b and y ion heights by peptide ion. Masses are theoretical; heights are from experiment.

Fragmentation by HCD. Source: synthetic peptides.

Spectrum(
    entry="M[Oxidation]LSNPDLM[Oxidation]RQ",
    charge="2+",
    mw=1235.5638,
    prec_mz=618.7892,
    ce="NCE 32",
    ions=[(147.076,50,"y(1)"),(261.127,729,"b(2)"),(303.178,70,"y(2)"),(348.159,180,"b(3)"),(388.192,200,"y(6)++"),(445.213,20,"y(7)++"),(450.213,80,"y(3)"),(462.202,70,"b(4)"),(545.271,20,"y(9)++"),(563.297,220,"y(4)"),(678.324,100,"y(5)"),(775.377,999,"y(6)"),(889.420,320,"y(7)"),(976.452,659,"y(8)"),(1089.536,60,"y(9)")]
)

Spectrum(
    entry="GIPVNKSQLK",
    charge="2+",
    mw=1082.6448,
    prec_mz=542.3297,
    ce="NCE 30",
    ions=[(147.113,20,"y(1)"),(171.113,30,"b(2)"),(408.751,20,"y(7)++"),(457.277,999,"y(8)++"),(475.287,30,"y(4)"),(603.382,20,"y(5)"),(717.425,110,"y(6)"),(816.494,40,"y(7)"),(824.462,10,"b(8)"),(913.547,170,"y(8)")]
)

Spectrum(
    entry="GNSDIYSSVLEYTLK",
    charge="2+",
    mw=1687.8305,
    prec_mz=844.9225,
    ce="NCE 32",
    ions=[(147.113,80,"y(1)"),(172.072,290,"b(2)"),(259.104,100,"b(3)"),(260.197,70,"y(2)"),(361.245,170,"y(3)"),(374.131,340,"b(4)"),(487.215,130,"b(5)"),(524.308,290,"y(4)"),(650.278,30,"b(6)"),(653.350,190,"y(5)"),(766.435,240,"y(6)"),(865.503,140,"y(7)"),(952.535,280,"y(8)"),(1039.567,689,"y(9)"),(1202.630,999,"y(10)"),(1315.714,140,"y(11)"),(1430.741,90,"y(12)"),(1517.773,30,"y(13)")]
)

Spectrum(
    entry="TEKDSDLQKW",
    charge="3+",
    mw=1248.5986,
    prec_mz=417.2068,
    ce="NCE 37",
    ions=[(205.097,390,"y(1)"),(231.098,230,"b(2)"),(237.613,20,"b(4)++"),(281.129,30,"b(5)++"),(287.671,20,"y(4)++"),(333.192,999,"y(2)"),(338.643,50,"b(6)++"),(359.193,30,"b(3)"),(461.251,200,"y(3)"),(474.219,230,"b(4)"),(510.261,50,"y(8)++"),(561.251,140,"b(5)"),(574.335,80,"y(4)"),(676.278,390,"b(6)"),(689.362,20,"y(5)"),(776.394,20,"y(6)"),(789.362,20,"b(7)"),(891.421,40,"y(7)")]
)